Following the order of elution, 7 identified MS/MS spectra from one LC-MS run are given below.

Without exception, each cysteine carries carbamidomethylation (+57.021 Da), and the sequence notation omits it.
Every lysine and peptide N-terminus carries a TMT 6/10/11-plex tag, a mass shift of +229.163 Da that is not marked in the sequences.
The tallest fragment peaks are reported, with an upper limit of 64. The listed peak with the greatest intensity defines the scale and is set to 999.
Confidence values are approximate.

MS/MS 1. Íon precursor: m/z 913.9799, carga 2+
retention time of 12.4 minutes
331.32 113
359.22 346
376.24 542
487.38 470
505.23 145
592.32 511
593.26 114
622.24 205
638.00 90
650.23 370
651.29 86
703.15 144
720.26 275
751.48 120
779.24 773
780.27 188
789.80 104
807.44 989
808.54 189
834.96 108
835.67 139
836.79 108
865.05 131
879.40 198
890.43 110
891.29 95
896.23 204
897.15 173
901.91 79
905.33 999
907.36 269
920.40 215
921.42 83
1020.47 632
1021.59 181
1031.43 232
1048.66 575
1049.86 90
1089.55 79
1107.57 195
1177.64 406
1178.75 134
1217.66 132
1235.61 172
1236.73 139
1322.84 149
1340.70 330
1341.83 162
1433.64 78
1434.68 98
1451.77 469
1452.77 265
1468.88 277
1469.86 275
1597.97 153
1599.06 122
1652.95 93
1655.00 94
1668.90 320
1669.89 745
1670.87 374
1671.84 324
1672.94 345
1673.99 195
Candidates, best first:
  EQYEQLSQSEK | confident, 99%
Molecular formula: C73[13C]8H129N17[15N]2O28 | Precursor error: -0.6 ppm | Explained intensity: 74% | Residues whose order the peaks leave open: none
Assignments: y1 376.24, y2 505.23, y3 592.32, y4 720.26, y5 807.44, y6 920.40, y7 1048.66, y8 1177.64, y9 1340.70, y10 1468.88, b1 359.22, b2 487.38, b3 650.23, b4 779.24, b5 907.36, b6 1020.47, b7 1107.57, b8 1235.61, b10 1451.77, b5-NH3 890.43, b7-H2O 1089.55, b8-H2O 1217.66, b10-H2O 1433.64, b10-NH3 1434.68, a1 331.32, a3 622.24, a4 751.48, a5 879.40, b9 or y9-H2O 1322.84, prec-H2O 2+ 905.33, y3 M+1 593.26, b3 M+1 651.29, b4 M+1 780.27, y5 M+1 808.54, y6 M+1 921.42, b6 M+1 1021.59, y7 M+1 1049.86, y8 M+1 1178.75, b8 M+1 1236.73, y9 M+1 1341.83, b10 M+1 1452.77, y10 M+1 1469.86

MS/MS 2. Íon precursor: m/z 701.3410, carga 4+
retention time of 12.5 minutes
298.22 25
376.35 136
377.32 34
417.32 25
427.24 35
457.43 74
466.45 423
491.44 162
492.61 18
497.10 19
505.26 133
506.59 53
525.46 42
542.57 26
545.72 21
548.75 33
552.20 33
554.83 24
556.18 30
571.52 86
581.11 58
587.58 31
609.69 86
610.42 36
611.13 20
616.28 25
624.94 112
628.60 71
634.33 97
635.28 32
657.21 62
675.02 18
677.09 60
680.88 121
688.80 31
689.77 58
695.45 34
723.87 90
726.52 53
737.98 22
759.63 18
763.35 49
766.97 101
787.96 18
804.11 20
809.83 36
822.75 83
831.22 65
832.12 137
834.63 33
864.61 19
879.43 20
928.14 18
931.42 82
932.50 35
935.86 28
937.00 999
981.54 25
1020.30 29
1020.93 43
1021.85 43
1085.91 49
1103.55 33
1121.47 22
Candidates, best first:
  RSEACPCQPDSGSPLPAEEEK | confident, 99%
Molecular formula: C110[13C]8H190N30[15N]2O42S2 | Precursor error: -0.6 ppm | Explained intensity: 50% | Residues whose order the peaks leave open: R1-P6, C7-Q8, P9-S13, P14-L15, P16-A17
Assignments: y1 376.35, y2 505.26, y3 634.33, y4 763.35, y6 931.42, y6 2+ 466.45, y8 2+ 571.52, y15 2+ 937.00, b8 2+ 609.69, y3-H2O 616.28, b13-H2O 2+ or b13-NH3 2+ 822.75, y1 M+1 377.32, y3 M+1 635.28, y6 M+1 932.50

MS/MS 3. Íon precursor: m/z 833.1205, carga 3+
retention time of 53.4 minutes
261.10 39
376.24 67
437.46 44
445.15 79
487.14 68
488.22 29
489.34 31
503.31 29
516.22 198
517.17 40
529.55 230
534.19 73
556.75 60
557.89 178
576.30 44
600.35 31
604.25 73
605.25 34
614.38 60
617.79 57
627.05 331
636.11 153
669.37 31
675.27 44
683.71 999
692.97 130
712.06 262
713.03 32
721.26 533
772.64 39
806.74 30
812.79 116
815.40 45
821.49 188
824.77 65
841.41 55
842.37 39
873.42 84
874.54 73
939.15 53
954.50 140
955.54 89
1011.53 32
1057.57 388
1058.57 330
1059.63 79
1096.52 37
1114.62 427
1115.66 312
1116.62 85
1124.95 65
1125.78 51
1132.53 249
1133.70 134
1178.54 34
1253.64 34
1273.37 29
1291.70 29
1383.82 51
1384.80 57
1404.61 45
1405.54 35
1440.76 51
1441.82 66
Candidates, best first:
  TGQPDLLGTGTLGPSPTATGTLGR | confident, 99%
Molecular formula: C104[13C]4H182N29[15N]O37 | Precursor error: +0.4 ppm | Explained intensity: 52% | Residues whose order the peaks leave open: T1-Q3, P4-L6, T9-T11, P14-S15, P16-T17, G20-R24
Assignments: y5 503.31, y6 604.25, y7 675.27, y9 873.42, y11 1057.57, y11 2+ 529.55, y12 1114.62, y12 2+ 557.89, y13 2+ 614.38, b3 516.22, b6 841.41, b7 954.50, b8 1011.53, b11 2+ 636.11, b12 1383.82, b13 1440.76, b13 2+ 721.26, b15 2+ 812.79, y12-H2O 1096.52, b11-NH3 1253.64, b13-H2O 2+ 712.06, b3 M+1 517.17, b7 M+1 955.54, y11 M+1 1058.57, y12 M+1 1115.66

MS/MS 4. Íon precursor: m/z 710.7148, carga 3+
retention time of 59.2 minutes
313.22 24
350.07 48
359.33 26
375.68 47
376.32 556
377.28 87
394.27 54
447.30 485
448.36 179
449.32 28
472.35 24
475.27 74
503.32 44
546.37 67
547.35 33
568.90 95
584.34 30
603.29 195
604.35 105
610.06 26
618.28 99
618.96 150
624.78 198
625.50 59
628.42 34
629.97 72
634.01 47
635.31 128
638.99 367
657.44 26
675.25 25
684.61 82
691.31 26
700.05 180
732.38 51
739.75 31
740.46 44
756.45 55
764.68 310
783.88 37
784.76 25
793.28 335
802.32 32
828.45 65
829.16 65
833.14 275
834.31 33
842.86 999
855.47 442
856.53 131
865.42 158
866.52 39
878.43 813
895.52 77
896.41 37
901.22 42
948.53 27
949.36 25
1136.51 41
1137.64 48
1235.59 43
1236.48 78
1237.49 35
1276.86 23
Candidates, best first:
  ELGQGSFGMVYEGVAK | confident, 99%
Molecular formula: C90[13C]8H154N20[15N]2O28S | Precursor error: -0.3 ppm | Explained intensity: 59% | Residues whose order the peaks leave open: E1-L2, G3-Q4, G5-F7
Assignments: y1 376.32, y2 447.30, y3 546.37, y4 603.29, y5 732.38, y6 895.52, b2 472.35, b4 657.44, b7 948.53, b8 2+ 503.32, b9 1136.51, b9 2+ 568.90, b10 1235.59, b10 2+ 618.28, b12 2+ 764.68, b13 2+ 793.28, b14 2+ 842.86, b11 2+ or y11-H2O 2+ 700.05, b15 2+ or y6-NH3 878.43, y1 M+1 377.28, y2 M+1 448.36, y3 M+1 547.35, y6 M+1 896.41

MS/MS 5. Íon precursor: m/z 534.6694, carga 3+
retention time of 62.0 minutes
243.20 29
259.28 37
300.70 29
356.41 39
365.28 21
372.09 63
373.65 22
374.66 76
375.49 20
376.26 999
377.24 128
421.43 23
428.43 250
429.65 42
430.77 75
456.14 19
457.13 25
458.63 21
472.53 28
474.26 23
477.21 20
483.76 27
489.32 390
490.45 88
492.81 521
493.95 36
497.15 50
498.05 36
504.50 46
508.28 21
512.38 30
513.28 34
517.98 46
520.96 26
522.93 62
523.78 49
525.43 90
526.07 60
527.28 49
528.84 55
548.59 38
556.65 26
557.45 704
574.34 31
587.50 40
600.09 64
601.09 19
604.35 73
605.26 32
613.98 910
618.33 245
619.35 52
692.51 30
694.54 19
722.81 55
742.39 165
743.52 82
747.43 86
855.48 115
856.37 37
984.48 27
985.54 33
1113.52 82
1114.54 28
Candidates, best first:
  LLASQLEEIK | confident, 99%
Molecular formula: C67[13C]8H130N14[15N]2O21 | Precursor error: +3.6 ppm | Explained intensity: 74% | Residues whose order the peaks leave open: L1-Q5
Assignments: y1 376.26, y2 489.32, y3 618.33, y4 747.43, y5 2+ 430.77, b5 742.39, b6 855.48, b6 2+ 428.43, b7 984.48, b7 2+ 492.81, b8 1113.52, b8 2+ 557.45, b9 2+ 613.98, y1 M+1 377.24, y2 M+1 490.45, y3 M+1 619.35, b5 M+1 743.52, b6 M+1 856.37, b8 M+1 1114.54

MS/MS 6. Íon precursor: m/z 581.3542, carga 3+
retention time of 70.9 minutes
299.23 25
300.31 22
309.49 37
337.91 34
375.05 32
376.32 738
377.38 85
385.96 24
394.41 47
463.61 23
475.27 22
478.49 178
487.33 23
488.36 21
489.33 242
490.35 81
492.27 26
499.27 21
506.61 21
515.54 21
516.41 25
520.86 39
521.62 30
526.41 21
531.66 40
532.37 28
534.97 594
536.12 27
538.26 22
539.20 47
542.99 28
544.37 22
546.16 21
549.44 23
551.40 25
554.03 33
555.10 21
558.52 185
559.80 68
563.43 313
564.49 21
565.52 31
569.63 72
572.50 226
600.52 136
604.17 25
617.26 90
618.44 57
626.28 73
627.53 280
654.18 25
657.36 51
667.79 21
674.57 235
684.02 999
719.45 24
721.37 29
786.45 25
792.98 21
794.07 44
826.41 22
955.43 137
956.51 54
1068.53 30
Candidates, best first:
  LGSLPEEIGQLK | confident, 99%
Molecular formula: C73[13C]8H138N16[15N]2O23 | Precursor error: +0.9 ppm | Explained intensity: 70% | Residues whose order the peaks leave open: L1-S3, P5-E6
Assignments: y1 376.32, y2 489.33, y3 617.26, y4 674.57, b3 487.33, b4 600.52, b6 826.41, b7 955.43, b7 2+ 478.49, b8 1068.53, b8 2+ 534.97, b9 2+ 563.43, b10 2+ 627.53, b11 2+ 684.02, y1 M+1 377.38, y2 M+1 490.35, b7 M+1 956.51

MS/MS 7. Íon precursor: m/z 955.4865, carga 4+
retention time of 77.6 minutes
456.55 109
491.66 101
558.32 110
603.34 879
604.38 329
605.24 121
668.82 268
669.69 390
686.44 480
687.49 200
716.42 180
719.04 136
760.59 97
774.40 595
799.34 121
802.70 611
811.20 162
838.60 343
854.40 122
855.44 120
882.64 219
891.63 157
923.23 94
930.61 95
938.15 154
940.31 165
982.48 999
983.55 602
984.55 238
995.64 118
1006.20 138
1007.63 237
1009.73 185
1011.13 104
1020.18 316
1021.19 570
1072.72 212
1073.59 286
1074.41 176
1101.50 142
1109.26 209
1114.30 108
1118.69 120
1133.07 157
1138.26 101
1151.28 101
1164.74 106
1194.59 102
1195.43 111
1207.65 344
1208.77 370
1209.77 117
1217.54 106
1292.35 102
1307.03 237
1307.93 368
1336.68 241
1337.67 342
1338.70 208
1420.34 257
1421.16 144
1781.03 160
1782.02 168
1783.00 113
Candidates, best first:
  GSIAQPAGAPQPQSTCPPAVAGPLPTMYQIPEMAR | fairly confident, 90%
Molecular formula: C164[13C]4H269N44[15N]O50S3 | Precursor error: +0.3 ppm | Explained intensity: 46% | Residues whose order the peaks leave open: G1-A4, P6-A7, G8-A9, P10-Q11, P12-S14, T15-C16, A19-A21, G22-L24, P25-M27, Y28-Q29, P31-R35
Assignments: y5 603.34, y6 716.42, y8 1007.63, y11 1336.68, y11 2+ 668.82, y14 2+ 802.70, y17 2+ 923.23, y19 2+ 1020.18, y24 2+ 1307.03, b4 558.32, b5 686.44, b7 854.40, b9 982.48, b11 1207.65, b14 2+ 760.59, b16 1781.03, y19-H2O 2+ 1011.13, b17-H2O 2+ 930.61, y5 M+1 604.38, b5 M+1 687.49, b9 M+1 983.55, b16 M+1 1782.02

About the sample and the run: The specimen is from Homo sapiens. Protein digestion was performed with trypsin. Fragmented using CID. Fragments were measured at unit resolution, so match them within 0.5 m/z.